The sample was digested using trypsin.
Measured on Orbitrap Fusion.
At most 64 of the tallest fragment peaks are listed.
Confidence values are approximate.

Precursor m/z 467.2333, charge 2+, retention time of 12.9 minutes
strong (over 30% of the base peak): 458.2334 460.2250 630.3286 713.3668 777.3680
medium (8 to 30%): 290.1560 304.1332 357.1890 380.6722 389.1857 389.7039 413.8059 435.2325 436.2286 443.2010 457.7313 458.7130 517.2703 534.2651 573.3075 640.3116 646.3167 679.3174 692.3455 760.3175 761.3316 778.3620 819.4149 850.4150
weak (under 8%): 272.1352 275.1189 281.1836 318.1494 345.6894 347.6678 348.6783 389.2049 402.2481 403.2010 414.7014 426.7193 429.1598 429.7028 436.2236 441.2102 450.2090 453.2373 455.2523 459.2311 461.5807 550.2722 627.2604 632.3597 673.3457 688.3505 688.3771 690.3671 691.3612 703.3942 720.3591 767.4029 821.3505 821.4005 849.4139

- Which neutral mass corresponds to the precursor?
  932.452 Da, found by subtracting 1.00728 from the m/z and multiplying the difference by 2.

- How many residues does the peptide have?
  Residue count: 9.

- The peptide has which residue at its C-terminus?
  That is arginine (R).

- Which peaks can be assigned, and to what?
  403.2010 y3 +NNR
460.2250 y4 +G
573.3075 y5 +I
630.3286 y6 +G
777.3680 y7 +M(ox)
389.1857 y7^2+
304.1332 b3 +GVM(ox)
272.1352 y2-NH3
443.2010 y4-NH3
713.3668 y7-CH4SO
357.1890 y7-CH4SO^2+
380.6722 y7-NH3^2+
435.2325 precursor-CH4SO^2+
458.7130 precursor-NH3^2+
318.1494 internal M(ox)GI

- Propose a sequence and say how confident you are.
  GVM(ox)GIGNNR
P(correct): 0.99